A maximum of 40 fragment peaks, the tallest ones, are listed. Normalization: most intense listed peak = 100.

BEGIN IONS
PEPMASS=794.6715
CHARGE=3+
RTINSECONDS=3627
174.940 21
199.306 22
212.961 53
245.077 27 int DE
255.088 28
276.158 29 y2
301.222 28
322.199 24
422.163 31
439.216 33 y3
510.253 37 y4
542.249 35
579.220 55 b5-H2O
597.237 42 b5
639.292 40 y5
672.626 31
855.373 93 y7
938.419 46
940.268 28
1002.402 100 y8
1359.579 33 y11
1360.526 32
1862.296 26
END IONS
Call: M(+15.99)TFSNPSELDELM(+15.99)SEEAYEK (strong)
Intensity explained: 55%
Backbone bonds with an ion: 8 of 19
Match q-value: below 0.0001
Neutral mass: 2380.993 Da
Stretches of unproven order: M1-N5, P6-L9, D10-L12, S14-E15, E19-K20

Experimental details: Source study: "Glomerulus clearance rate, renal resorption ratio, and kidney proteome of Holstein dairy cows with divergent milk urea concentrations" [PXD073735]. Organism: Bos taurus. Recorded for this sample: strain: German Holstein; material: kidney cortex and medulla; medium: total mixed ration, 15% crude protein. The protease used was trypsin. MS/MS acquired on Q Exactive HF.